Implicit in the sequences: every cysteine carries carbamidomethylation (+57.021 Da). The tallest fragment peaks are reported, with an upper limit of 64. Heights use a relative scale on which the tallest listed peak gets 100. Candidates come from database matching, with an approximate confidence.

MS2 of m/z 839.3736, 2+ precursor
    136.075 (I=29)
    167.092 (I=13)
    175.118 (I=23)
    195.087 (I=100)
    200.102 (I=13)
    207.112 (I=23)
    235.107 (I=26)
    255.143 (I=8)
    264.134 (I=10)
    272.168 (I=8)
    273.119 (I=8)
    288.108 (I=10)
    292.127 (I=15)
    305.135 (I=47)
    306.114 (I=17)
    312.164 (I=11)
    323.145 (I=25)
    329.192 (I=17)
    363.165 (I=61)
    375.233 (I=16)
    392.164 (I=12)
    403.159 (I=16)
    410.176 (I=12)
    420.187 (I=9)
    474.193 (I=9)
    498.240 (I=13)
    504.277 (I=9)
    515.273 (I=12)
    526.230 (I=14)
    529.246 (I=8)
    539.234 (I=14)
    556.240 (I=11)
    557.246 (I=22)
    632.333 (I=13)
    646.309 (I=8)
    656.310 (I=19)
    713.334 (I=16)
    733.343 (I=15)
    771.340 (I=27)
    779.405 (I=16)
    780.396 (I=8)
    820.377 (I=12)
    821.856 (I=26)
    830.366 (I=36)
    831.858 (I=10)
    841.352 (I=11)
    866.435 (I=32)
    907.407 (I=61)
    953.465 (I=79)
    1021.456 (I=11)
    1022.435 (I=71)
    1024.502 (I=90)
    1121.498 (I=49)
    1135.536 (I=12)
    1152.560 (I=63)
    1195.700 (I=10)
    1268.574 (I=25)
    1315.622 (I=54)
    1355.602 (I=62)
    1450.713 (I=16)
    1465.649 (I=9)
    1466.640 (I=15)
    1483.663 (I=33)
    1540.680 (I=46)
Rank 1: HGQSFVDSSSMWGPR
Estimated confidence: confident
Chemical formula: C72H104N22O23S
Share of listed intensity explained: 60%
Cleavages seen: 14 of 14
Protein match: Chromodomain-helicase-DNA-binding protein 7 (CHD7, Q9P2D1)
Residues whose order the peaks leave open: none
What each peak is:
mz,ion
175.12,y1
272.17,y2
329.19,y3
515.27,y4
646.31,y5
733.34,y6
820.38,y7
907.41,y8
1022.44,y9
1121.50,y10
1268.57,y11
1355.60,y12
1483.66,y13
1540.68,y14
195.09,b2
323.15,b3
410.18,b4
557.25,b5
656.31,b6
771.34,b7
255.14,y2-NH3
312.16,y3-NH3
498.24,y4-NH3
1465.65,y13-H2O
1466.64,y13-NH3
305.14,b3-H2O
392.16,b4-H2O
539.23,b5-H2O
841.35,b8-NH3
167.09,a2
830.37,parent-H2O^2
207.11,int SF-CO
235.11,int SF
273.12,int GQS
363.17,int QSF
420.19,int GQSF

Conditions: The sample originates from Homo sapiens. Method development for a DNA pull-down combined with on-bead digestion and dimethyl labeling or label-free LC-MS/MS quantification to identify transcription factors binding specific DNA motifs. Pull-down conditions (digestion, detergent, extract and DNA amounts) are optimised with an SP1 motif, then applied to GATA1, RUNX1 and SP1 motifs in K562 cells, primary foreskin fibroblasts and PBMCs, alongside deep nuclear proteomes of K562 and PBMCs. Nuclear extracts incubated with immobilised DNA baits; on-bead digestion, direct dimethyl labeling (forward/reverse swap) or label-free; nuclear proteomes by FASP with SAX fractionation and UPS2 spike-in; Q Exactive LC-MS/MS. Sample conditions: strain: K562; treatment: none (nuclear proteome); extract: nuclear extract, FASP digest; method: label-free, SAX fractionation; fraction: SAX pH 11. Enzyme used for proteolysis: trypsin. The method of fragmentation was HCD.